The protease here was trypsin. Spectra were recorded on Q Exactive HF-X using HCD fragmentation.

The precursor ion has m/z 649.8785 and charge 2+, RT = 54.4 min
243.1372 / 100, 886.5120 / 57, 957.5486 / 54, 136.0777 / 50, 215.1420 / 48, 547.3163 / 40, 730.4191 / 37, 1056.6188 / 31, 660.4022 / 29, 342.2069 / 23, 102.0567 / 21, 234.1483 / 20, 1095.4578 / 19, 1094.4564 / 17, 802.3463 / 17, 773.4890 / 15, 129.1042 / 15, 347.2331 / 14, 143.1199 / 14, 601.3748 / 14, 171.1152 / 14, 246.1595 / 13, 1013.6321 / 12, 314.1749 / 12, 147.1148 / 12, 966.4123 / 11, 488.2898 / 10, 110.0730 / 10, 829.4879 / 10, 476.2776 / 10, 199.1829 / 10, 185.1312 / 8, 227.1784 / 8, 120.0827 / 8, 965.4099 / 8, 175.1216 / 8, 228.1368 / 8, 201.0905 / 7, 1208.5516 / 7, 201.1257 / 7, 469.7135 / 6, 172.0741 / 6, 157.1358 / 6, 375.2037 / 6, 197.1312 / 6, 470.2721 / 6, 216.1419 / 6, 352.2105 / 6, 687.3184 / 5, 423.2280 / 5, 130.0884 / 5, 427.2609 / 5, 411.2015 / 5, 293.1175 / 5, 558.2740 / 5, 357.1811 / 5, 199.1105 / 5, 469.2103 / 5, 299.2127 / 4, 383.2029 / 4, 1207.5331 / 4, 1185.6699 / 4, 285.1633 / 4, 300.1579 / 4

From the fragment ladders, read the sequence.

Precursor neutral mass is 1297.742 Da (m/z 649.8785, charge state 2+).

y-ion ladder, read starting at the C-terminus, from H2O plus a proton (19.018):
y1 175.1216: +156.1038 = R
y2 246.1595: +71.0379 = A
y3 375.2037: +129.0442 = E
y4 488.2898: +113.0861 = L/I
y5 601.3748: +113.0850 = L/I
y6 730.4191: +129.0443 = E
y7 829.4879: +99.0688 = V
y8 886.5120: +57.0241 = G
y9 957.5486: +71.0366 = A
y10 1056.6188: +99.0702 = V
y11 1185.6699: +129.0511 = E
Gap from the last y ion to MH+: 113.08 = L/I

b series from the N-terminal end, starting value H+ (1.007):
b2 243.1372: +242.1299 = tentatively E + L/I, or K + N, order unknown
b3 342.2069: +99.0697 = V
b 470.2721: +128.0652 = tentatively Q, or A + G, order unknown

matched_peptide = LEVAGVEIIEAR; calculated_mass = 1297.724 Da. The masses do not tell L from I, so that choice is not read from the ladders.

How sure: firm
Identified fragments: {"243.14": "b2", "886.51": "y8", "957.55": "y9", "215.14": "a2", "730.42": "y6", "1056.62": "y10", "342.21": "b3", "102.06": "imm. E", "143.12": "internal-VA-CO", "601.37": "y5", "171.12": "internal-VA", "246.16": "y2", "314.17": "internal-IEA", "488.29": "y4", "829.49": "y7", "199.18": "internal-II-CO", "227.18": "internal-II", "175.12": "y1", "228.14": "internal-VAG", "201.09": "internal-EA", "375.20": "y3", "470.27": "b5", "427.26": "internal-IIEA", "357.18": "internal-EVAG", "1185.67": "y11", "300.16": "internal-EVA"}